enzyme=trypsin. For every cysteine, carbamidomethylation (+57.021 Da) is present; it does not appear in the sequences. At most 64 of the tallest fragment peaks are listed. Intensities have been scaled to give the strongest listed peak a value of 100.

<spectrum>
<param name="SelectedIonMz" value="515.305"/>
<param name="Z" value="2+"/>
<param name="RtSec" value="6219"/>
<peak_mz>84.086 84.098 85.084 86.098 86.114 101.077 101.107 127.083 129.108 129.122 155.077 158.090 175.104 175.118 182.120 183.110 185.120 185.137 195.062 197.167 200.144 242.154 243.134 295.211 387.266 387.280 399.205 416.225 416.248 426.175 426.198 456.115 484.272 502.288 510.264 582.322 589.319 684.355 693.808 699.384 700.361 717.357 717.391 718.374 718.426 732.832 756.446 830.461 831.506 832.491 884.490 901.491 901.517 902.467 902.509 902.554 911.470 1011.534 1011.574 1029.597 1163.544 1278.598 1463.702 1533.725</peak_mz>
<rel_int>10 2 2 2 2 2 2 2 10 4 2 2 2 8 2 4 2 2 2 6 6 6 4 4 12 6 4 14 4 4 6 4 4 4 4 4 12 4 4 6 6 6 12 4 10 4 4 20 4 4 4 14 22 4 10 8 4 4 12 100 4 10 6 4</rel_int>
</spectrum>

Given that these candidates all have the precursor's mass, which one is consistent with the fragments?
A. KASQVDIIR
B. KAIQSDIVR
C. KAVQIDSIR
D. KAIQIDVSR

It is B, KAIQSDIVR.

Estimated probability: 0.99
Ion assignments: 1029.597 = p | 901.517 = y8 | 830.461 = y7 | 387.266 = y3 | 589.319 = y5 | 717.391 = y6 | 902.509 = y8 13C | 175.118 = y1 | 200.144 = b2 | 700.361 = y6-NH3 | 699.384 = y6-H2O | 183.110 = b2-NH3 | 243.134 = y4-NH3^2 | 295.211 = b3-H2O | 484.272 = y4-H2O | 502.288 = y4 | 756.446 = b7 | 884.490 = y8-NH3 | 86.098 = L/I immonium | 101.107 = a1 | 158.090 = y1-NH3